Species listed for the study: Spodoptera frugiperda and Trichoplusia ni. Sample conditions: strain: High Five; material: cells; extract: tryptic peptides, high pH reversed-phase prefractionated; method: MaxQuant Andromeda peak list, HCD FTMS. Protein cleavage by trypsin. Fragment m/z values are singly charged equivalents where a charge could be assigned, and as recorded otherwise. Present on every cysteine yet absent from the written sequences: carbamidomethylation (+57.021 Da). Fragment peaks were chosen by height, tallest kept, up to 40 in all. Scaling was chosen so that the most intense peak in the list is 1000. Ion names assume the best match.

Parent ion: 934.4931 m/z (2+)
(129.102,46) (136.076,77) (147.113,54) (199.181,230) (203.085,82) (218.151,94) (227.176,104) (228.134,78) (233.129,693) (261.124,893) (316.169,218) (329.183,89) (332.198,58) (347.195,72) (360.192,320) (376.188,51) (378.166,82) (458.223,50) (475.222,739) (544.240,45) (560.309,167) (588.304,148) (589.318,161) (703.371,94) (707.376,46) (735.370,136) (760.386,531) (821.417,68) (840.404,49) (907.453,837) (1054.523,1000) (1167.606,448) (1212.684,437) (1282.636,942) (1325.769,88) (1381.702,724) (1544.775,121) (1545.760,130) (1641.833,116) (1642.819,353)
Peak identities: {"1054.523": "y9", "1282.636": "y11", "261.124": "int. PY", "907.453": "y8", "475.222": "int. PYVD", "1381.702": "y12", "233.129": "int. PY-CO", "760.386": "y7", "1167.606": "y10", "360.192": "int. PYV", "199.181": "a2", "589.318": "y5", "588.304": "int. PYVDL", "735.370": "int. PYVDLF", "1544.775": "y13", "1641.833": "y14", "227.176": "b2", "218.151": "y2", "703.371": "y6", "329.183": "y3-H2O", "378.166": "int. YVD", "228.134": "int. NL", "136.076": "Y immonium", "347.195": "y3", "821.417": "y14 2+", "147.113": "y1", "376.188": "int. DLF", "458.223": "y4-H2O", "129.102": "y1-H2O"}
Candidate: LLPYVDLFFGNLEEAK
Match probability: 99%
Monoisotopic mass: 1866.9768 Da | Precursor error: -2.7 ppm | Explained intensity: 84% | Protein match: Adenosine kinase (LOC113503681, A0A7E5WMF2) | Protein positions: 240-255 | Observed mass: 1866.972 Da